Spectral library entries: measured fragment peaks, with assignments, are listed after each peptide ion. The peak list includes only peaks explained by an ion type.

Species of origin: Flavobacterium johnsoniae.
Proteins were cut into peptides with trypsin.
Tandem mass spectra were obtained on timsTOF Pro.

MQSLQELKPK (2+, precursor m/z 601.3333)
260.106 (118)[b2] 329.125 (86)[b3-H2O] 347.133 (195)[b3] 354.249 (74)[y3-H2O] 372.259 (114)[y3] 485.345 (84)[y4] 535.814 (183)[y9(2+)] 596.386 (83)[y5-H2O] 614.393 (170)[y5] 724.434 (88)[y6-H2O]
742.440 (234)[y6] 830.409 (88)[b7] 942.568 (622)[y8] 1201.664 (999)[precursor]
Assignment confidence: 0.99

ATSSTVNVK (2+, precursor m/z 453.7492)
315.167 (82)[int TVN] 360.224 (83)[y3] 459.291 (270)[y4] 542.332 (81)[y5-H2O] 560.339 (165)[y5] 647.371 (603)[y6] 734.404 (999)[y7]
Assignment confidence: 0.99

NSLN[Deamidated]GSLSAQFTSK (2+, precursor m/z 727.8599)
234.144 (104)[y2] 287.175 (81)[a3] 297.153 (390)[b3-H2O] 315.164 (176)[b3] 482.259 (282)[y4] 487.212 (93)[b5] 562.266 (99)[y11-NH3(2+)] 574.251 (95)[b6] 610.318 (365)[y5] 627.321 (157)[y12(2+)]
669.322 (78)[b7-H2O] 681.354 (133)[y6] 768.382 (426)[y7] 881.471 (440)[y8] 968.506 (209)[y9] 1025.523 (147)[y10] 1140.557 (853)[y11] 1141.558 (999)[y11+i] 1253.630 (78)[y12]
Assignment confidence: 0.99